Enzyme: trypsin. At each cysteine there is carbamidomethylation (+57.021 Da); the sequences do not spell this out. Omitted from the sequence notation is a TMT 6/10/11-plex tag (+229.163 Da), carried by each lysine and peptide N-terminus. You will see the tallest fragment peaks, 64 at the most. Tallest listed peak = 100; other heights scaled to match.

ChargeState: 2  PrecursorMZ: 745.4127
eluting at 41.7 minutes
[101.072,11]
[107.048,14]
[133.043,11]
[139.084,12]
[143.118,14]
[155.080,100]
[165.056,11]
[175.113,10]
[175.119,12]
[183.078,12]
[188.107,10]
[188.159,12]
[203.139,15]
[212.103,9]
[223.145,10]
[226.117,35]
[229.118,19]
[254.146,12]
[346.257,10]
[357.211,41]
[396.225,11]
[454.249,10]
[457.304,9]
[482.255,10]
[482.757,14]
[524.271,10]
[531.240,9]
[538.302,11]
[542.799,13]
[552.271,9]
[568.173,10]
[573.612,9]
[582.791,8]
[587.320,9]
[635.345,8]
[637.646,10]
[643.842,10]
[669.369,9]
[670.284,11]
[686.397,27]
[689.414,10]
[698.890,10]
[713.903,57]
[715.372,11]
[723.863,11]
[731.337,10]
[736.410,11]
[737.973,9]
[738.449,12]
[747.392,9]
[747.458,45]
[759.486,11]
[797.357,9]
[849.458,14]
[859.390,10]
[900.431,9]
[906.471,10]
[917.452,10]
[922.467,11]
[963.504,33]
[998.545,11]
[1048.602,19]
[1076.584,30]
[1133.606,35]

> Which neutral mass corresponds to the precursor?
Computed: 1488.811 Da. Method: (m/z − 1.00728) × 2.

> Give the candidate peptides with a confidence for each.
VQQTYGGLGPGAL
Confidence: very high

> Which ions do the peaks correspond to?
y2: 203.139
int GPG: 212.103
int PGA: 226.117
y4: 357.211
b4-NH3: 669.369
b4: 686.397
precursor-H2O++: 736.410
b5: 849.458
b6: 906.471
b7: 963.504
b8: 1076.584
b9: 1133.606

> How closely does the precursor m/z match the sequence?
m/z (calc) = 745.4142; error = -2.1 ppm.

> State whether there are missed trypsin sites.
No, none.

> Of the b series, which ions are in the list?
b4, b5, b6, b7, b8 and b9.

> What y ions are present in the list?
y2 and y4.